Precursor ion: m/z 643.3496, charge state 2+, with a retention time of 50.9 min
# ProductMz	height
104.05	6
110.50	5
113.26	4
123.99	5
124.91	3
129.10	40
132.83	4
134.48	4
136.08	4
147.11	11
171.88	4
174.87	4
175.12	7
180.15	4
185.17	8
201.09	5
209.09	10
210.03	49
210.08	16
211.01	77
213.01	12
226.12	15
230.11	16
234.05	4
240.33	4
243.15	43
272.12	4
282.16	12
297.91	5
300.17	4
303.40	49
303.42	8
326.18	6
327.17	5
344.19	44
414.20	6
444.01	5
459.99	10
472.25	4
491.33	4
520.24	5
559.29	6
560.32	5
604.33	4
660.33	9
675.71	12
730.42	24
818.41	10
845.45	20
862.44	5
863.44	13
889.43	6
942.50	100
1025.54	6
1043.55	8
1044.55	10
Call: NKTPN(deam)AVAGAVSR (0.99)
Modifications: deamidation on N5
Theoretical neutral mass: 1284.6786 Da
Matched intensity: 38%
Backbone bonds with an ion: 6 of 12
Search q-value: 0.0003
What each peak is: 175.12 y1, 226.12 b2-NH3, 243.15 b2, 326.18 b3-H2O, 327.17 b3-NH3, 344.19 b3, 472.25 y5-NH3, 560.32 y6, 730.42 y8, 845.45 y9, 942.50 y10, 1025.54 y11-H2O, 1043.55 y11, 1044.55 y11 isotope

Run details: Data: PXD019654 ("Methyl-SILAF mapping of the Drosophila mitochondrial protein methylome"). Organism: Drosophila melanogaster. Protease used: trypsin. The peptide ions were fragmented by HCD.